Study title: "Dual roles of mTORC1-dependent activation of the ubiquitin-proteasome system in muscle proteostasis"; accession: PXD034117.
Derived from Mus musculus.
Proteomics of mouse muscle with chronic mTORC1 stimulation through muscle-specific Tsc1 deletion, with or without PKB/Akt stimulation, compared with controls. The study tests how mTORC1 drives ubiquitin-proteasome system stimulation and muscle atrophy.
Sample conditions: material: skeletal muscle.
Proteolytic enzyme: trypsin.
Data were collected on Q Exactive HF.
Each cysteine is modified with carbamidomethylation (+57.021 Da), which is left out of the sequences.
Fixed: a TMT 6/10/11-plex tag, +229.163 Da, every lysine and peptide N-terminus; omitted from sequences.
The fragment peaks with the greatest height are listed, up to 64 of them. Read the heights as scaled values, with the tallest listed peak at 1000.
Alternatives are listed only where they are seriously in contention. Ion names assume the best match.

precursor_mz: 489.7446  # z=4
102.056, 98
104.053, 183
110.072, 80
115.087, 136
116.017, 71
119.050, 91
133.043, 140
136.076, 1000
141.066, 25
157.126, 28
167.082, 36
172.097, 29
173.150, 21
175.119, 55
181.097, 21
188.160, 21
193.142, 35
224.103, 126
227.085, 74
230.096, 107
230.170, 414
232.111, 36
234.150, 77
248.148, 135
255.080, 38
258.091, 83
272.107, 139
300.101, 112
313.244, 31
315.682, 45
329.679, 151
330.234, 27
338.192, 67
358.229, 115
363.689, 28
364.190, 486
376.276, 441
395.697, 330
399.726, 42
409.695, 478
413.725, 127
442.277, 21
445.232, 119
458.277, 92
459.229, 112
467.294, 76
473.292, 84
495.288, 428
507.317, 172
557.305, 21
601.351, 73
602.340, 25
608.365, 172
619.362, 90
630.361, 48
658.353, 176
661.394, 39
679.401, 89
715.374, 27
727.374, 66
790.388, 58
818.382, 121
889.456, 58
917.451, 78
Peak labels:
376.276 → y1
619.362 → y3
358.229 → b2
495.288 → b3
248.148 → b3^2+
658.353 → b4
329.679 → b4^2+
818.382 → b5
409.695 → b5^2+
917.451 → b6
459.229 → b6^2+
473.292 → y2-NH3
601.351 → y3-H2O
602.340 → y3-NH3
330.234 → a2
467.294 → a3
630.361 → a4
790.388 → a5
889.456 → a6
230.096 → internal-PC-CO
258.091 → internal-PC
102.056 → immonium E
110.072 → immonium H
133.043 → immonium C(cam)
136.076 → immonium Y
230.170 → tag ion
Best match: GAHYCVPCYENK - very high
Precursor mass error: +2.9 ppm; Matched intensity: 59%; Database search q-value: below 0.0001; From protein: Four and a half LIM domains protein 3 (Fhl3, Q9R059); Taxon: Mus musculus; Measured neutral mass: 1954.949 Da; Order taken from the database: G1-A2, P7-Y9, E10-N11